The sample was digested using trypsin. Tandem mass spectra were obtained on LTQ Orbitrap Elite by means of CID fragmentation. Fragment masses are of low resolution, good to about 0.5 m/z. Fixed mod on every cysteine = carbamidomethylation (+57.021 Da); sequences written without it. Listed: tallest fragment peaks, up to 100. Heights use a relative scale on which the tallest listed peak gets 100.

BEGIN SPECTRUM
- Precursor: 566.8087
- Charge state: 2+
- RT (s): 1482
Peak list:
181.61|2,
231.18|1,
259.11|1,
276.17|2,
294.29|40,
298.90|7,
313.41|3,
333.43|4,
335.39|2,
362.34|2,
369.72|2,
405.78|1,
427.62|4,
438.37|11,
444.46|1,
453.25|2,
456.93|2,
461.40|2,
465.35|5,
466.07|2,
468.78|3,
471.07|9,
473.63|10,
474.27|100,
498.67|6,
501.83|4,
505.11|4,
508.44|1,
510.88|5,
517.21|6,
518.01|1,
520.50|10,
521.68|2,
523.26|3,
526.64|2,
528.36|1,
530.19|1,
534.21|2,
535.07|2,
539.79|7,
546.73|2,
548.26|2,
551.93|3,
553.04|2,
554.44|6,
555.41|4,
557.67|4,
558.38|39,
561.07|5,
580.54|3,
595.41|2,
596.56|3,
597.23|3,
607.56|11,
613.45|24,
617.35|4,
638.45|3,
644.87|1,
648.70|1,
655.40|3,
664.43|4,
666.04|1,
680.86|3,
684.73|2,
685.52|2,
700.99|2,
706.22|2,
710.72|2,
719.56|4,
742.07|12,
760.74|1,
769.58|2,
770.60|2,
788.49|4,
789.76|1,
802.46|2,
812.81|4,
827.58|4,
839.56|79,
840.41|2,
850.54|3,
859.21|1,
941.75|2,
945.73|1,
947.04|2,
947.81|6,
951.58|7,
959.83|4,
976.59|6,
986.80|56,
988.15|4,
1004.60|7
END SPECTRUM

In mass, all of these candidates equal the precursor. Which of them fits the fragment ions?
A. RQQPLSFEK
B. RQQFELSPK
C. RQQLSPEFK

C

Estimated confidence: 85%
Explained peaks: y2 (294.29); y4 (520.50); y4 13C (521.68); y5 (607.56); b5 (613.45); b7 (839.56); b7 13C (840.41); y8 (976.59); b8 (986.80)